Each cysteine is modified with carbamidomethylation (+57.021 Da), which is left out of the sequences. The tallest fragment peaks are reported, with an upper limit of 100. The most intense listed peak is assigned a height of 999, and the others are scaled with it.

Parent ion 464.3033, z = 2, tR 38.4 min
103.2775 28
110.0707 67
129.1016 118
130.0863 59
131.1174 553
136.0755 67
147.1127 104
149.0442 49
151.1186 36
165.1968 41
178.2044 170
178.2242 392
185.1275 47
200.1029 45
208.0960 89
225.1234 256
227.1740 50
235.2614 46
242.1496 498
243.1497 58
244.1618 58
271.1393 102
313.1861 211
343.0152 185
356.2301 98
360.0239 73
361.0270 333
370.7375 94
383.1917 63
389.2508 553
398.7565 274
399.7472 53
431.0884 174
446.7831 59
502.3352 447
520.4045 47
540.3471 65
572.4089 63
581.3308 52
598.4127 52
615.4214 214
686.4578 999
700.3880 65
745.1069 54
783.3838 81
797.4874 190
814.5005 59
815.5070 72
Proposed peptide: LQAIIK[GG]K
P(correct): 99%
Could also be: -
Modifications: a diglycine remnant of ubiquitin on K6 | Theoretical neutral mass: 926.5913 Da | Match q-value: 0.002 | Protein: Reticulocalbin-2 (RCN2, Q14257) | Location: 66-72 | Stretches of unproven order: L1-Q2
Ions assigned: y1 = 147.11; y2 = 389.25; y3 = 502.34; y4 = 615.42; y5 = 686.46; b2 = 242.15; b3 = 313.19; y1-18 = 129.10; y1-17 = 130.09; y6-17 = 797.49; b2-17 = 225.12; internal AI = 185.13; internal QA = 200.10; internal II = 227.17; internal IK[GG] = 356.23; internal AIIK[GG] = 540.35

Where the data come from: Species: Homo sapiens. Recorded for this sample: strain: HEK293T; material: cells; genotype: mysterin RZ finger mutant (H4509A) overexpression; extract: K-ε-GG ubiquitin remnant peptide enrichment. Proteins were subjected to digestion with trypsin. Precursors were fragmented using HCD; instrument: Orbitrap Fusion Lumos.